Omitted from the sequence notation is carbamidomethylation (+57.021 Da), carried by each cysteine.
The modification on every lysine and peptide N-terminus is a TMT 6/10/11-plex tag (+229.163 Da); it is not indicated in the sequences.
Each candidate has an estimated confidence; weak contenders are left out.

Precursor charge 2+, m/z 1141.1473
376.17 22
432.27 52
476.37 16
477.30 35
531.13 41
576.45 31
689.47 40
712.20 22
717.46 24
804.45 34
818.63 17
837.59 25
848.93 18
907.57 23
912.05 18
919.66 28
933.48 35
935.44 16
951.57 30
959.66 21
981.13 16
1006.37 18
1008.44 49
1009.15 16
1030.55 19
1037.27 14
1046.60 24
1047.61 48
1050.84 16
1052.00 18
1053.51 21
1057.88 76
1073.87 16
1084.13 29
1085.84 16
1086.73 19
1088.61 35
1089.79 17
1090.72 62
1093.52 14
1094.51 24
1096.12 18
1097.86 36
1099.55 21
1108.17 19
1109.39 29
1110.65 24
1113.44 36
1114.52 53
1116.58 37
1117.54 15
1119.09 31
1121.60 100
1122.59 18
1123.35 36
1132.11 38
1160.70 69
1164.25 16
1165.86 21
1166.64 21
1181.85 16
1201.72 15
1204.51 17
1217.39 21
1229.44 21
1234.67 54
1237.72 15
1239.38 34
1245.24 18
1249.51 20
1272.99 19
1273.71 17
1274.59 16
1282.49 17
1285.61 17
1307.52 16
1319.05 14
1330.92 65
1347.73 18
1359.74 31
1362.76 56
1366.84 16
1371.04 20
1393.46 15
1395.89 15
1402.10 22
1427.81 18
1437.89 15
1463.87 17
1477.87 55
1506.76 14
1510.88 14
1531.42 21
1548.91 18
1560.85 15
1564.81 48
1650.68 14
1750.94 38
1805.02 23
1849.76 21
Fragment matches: 376.17: y1 | 477.30: y2 | 576.45: y3 | 689.47: y4 | 818.63: y5 | 919.66: y6 | 1047.61: y7 | 1160.70: y8 | 1273.71: y9 | 1330.92: y10 | 1477.87: y11 | 1564.81: y12 | 1750.94: y13 | 432.27: b2 | 717.46: b4 | 804.45: b5 | 951.57: b6 | 1008.44: b7 | 1121.60: b8 | 1234.67: b9 | 1362.76: b10 | 1463.87: b11 | 1805.02: b14 | 1030.55: y7-NH3 | 933.48: b6-H2O | 1132.11: p-H2O++ | 1122.59: b8 M+1 | 1274.59: y9 M+1
Candidate: SDVWSFGILQTELVTK
Match probability: 99%
Mods: only the fixed ones
Chemical formula: C100[13C]8H171N21[15N]2O30
Error: +1.3 ppm
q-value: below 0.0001
Species: Homo sapiens
Neutral mass: 2280.280 Da
Stretches of unproven order: S1-D2

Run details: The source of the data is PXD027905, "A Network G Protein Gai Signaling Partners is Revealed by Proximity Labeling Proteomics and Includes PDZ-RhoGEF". Sample species: Homo sapiens. Digestion was done with trypsin. Instrument used: Orbitrap Fusion. Fragmentation used: CID. Fragments were measured at unit resolution, so match them within 0.5 m/z.